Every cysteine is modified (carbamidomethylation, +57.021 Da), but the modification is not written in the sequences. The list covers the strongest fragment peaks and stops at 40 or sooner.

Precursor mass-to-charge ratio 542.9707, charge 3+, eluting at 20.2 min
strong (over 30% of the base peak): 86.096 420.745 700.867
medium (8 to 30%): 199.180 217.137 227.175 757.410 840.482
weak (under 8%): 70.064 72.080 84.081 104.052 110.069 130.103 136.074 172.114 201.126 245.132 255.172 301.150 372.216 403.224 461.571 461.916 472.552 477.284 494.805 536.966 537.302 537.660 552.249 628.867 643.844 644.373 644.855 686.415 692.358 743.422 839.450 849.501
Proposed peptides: {"LINSVNHYGLLIDR": 0.90}
Elemental formula: C73H119N21O21 | Error: +0.8 ppm | Intensity explained: 49% | Bonds covered: 5 of 13 | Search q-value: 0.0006
Identified fragments:
m/z 72.080: Imm-V
m/z 86.096: Imm-L/I
m/z 110.069: Imm-H
m/z 136.074: Imm-Y
m/z 199.180: a2
m/z 227.175: b2
m/z 301.150: internal NSV
m/z 403.224: y3
m/z 536.966: parent-H2O 3+
m/z 537.302: parent-NH3 3+
m/z 643.844: y11 2+
m/z 686.415: y6
m/z 692.358: y12-NH3 2+
m/z 700.867: y12 2+
m/z 757.410: y13 2+

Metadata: Species sampled: Equus caballus. The sample: material: spermatozoa; method: reversed-phase UHPLC, positive ESI, Q-TOF, auto MS/MS, label-free. enzyme=trypsin. Fragmented using CID.